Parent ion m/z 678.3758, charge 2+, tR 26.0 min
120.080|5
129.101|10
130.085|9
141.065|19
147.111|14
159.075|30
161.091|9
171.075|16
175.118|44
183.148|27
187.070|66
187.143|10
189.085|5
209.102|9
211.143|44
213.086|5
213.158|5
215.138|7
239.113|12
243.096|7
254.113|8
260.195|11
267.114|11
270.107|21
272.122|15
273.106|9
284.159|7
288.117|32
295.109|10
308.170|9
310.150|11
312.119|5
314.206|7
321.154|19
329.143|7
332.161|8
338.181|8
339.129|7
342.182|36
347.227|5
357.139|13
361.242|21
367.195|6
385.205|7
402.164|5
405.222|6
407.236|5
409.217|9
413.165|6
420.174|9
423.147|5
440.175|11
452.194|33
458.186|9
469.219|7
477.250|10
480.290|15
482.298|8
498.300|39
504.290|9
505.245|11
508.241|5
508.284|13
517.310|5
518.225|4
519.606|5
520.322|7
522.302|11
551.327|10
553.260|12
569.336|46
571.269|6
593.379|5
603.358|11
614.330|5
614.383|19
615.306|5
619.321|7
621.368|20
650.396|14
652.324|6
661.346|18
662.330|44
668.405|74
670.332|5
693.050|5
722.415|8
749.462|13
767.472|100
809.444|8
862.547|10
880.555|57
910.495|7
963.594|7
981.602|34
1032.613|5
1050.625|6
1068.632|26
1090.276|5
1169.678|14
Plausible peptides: {"GETSTLVVAHTLK": 0.99}
Mass error: -6.3 ppm | Share of listed intensity explained: 56% | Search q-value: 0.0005 | Protein match: Aminopeptidase N-like protein (Fjoh_1773, A5FJ10) | Position in protein: 360-372 | Termini: one end was not made by the enzyme
What each peak is:
129.101,y1-H2O
130.085,y1-NH3
147.111,y1
159.075,a2
161.091,internal TS-CO
171.075,internal TS-H2O
187.070,b2
187.143,internal TL-CO
189.085,internal TS
209.102,internal AH
213.158,internal LV
215.138,internal TL
239.113,internal HT
260.195,y2
270.107,b3-H2O
288.117,b3
308.170,internal VAH
310.150,internal AHT
314.206,internal TLV
357.139,b4-H2O
361.242,y3
407.236,internal VVAH
409.217,internal VAHT
458.186,b5-H2O
480.290,y4-H2O
482.298,y9-H2O^2
498.300,y4
551.327,y5-H2O
569.336,y5
571.269,b6-H2O
650.396,y6-H2O
668.405,y6
670.332,b7-H2O
749.462,y7-H2O
767.472,y7
862.547,y8-H2O
880.555,y8
963.594,y9-H2O
981.602,y9
1050.625,y10-H2O
1068.632,y10
1169.678,y11

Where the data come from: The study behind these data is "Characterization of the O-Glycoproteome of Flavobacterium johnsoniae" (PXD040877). This sample is of Flavobacterium johnsoniae UW101 origin. Sample details: strain: UW101; material: soluble fraction; extract: SDS-PAGE gel bands, trypsin digest. The proteins underwent trypsin digestion. Instrument: Orbitrap Fusion Lumos.